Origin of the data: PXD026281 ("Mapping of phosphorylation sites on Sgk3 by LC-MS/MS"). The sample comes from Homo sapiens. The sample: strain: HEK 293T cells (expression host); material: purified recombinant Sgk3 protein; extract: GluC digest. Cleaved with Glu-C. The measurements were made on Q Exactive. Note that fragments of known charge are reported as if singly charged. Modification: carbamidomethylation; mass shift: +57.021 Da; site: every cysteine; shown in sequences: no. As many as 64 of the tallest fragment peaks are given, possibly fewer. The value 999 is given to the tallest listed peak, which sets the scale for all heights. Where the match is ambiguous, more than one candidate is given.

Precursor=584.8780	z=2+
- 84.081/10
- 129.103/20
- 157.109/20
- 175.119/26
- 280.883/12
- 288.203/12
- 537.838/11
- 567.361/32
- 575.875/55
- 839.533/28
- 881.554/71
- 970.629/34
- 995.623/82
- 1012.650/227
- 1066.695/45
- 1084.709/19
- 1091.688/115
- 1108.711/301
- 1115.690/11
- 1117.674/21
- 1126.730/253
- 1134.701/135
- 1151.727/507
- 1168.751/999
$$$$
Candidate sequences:
1) NKRAVRRLR | 60%
2) something else | 40%
Observed mass: 1167.741 Da
Matched peaks:
84.081 K-NH3 immonium
157.109 y1-H2O
175.119 y1
288.203 y2
575.875 precursor-H2O²⁺
881.554 b7
1168.751 precursor